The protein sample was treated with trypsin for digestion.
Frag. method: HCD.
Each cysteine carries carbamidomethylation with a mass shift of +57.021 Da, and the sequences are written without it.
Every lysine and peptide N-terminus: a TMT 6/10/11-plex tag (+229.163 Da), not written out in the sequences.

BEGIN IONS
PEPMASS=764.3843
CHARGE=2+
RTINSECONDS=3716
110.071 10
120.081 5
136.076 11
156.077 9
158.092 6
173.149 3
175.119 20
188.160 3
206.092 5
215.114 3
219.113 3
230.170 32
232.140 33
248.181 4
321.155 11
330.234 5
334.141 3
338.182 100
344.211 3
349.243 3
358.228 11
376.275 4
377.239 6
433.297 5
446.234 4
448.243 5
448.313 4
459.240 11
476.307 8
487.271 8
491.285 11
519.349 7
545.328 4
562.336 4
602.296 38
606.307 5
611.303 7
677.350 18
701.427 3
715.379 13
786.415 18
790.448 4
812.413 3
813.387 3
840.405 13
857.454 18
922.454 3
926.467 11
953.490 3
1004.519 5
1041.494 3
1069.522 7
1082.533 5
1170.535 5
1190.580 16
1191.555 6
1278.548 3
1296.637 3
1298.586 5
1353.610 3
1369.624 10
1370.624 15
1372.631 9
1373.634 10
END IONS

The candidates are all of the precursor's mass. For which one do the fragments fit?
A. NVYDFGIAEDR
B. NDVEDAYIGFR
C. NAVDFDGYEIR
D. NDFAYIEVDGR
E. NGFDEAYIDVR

Chosen: D (NDFAYIEVDGR). In terms of matched b and y ions, the counts are 2 for A, 4 for B, 2 for C, 13 for D and 2 for E.

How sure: 0.98
Ions assigned:
m/z 232.140: y2
m/z 230.170: cleaved tag
m/z 175.119: y1
m/z 677.350: b4
m/z 840.405: b5
m/z 136.076: Imm-Y
m/z 459.240: b2
m/z 1069.522: y9
m/z 158.092: y1-NH3
m/z 120.081: Imm-F
m/z 606.307: b3
m/z 1082.533: b7
m/z 446.234: y4
m/z 215.114: y2-NH3
m/z 812.413: a5
m/z 334.141: internal DFA
m/z 953.490: b6
m/z 344.211: b1
m/z 922.454: y8
m/z 1296.637: b9
Looks chimeric with: QEDIAAFADYR/2 at m/z 764.39, with y2 338.182, b2 487.271, b3 602.296, b4 715.379, b5 786.415, y7 813.387, b6 857.454, y8 926.467, b7 1004.519, y9 1041.494, y10 1170.535, b9 1190.580